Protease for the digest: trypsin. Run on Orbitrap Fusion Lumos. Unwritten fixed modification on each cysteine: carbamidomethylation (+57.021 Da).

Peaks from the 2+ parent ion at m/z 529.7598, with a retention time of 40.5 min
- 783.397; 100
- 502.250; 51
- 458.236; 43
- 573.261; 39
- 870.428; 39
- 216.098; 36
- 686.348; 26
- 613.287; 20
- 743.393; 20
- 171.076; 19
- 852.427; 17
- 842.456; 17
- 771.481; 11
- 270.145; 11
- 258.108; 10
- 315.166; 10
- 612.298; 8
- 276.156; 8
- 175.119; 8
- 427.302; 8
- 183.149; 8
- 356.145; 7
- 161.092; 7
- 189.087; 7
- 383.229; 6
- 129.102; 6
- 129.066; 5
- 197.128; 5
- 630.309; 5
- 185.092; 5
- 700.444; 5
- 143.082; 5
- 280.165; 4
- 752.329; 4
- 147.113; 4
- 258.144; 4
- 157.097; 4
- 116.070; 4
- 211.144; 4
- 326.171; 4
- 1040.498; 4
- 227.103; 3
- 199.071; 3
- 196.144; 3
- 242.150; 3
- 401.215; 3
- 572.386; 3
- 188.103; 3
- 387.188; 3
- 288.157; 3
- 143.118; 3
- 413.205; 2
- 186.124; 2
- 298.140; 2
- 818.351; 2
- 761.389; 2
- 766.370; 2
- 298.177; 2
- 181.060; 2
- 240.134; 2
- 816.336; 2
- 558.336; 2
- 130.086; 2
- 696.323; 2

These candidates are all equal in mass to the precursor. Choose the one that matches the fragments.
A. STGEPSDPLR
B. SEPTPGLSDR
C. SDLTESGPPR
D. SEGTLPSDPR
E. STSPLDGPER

E fits best.

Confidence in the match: 0.99
Peak assignments: 175.119 y1; 401.215 y3; 458.236 y4; 573.261 y5; 686.348 y6; 783.397 y7; 870.428 y8; 189.087 b2; 766.370 y7-NH3; 852.427 y8-H2O; 171.076 b2-H2O; 258.108 b3-H2O; 161.092 a2; 157.097 internal SP-CO; 183.149 internal PL-CO; 185.092 internal SP; 211.144 internal PL; 227.103 internal PE; 280.165 internal SPL-H2O; 298.177 internal SPL; 326.171 internal PLD; 413.205 internal SPLD